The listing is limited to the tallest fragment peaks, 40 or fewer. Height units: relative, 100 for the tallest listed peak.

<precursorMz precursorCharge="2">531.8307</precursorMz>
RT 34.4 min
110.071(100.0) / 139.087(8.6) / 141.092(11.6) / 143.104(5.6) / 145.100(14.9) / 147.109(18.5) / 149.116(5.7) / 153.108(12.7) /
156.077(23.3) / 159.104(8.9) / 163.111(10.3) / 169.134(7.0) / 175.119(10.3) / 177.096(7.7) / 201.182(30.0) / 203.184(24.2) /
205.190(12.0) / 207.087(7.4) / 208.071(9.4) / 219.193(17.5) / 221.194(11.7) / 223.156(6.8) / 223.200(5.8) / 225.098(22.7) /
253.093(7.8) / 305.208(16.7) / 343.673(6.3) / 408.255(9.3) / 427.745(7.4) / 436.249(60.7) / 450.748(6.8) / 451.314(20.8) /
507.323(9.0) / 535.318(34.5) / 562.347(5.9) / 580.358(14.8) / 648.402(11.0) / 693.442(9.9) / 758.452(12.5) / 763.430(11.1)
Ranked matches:
1. [iTRAQ8plex]-VNLGLSR (35%)
2. [iTRAQ8plex]-VLNGVTR (25%)
Observed mass: 1061.647 Da
Assigned peaks (first sequence): {"175.119": "y1"}

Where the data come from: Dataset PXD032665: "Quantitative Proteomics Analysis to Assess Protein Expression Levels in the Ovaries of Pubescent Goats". The specimen is from Capra hircus. Experimental condition: strain: Anhui white goat; material: ovary; itraq mix: prepubertal and pubertal ovaries. The protease used was trypsin. Measurements were performed with Q Exactive HF as the instrument.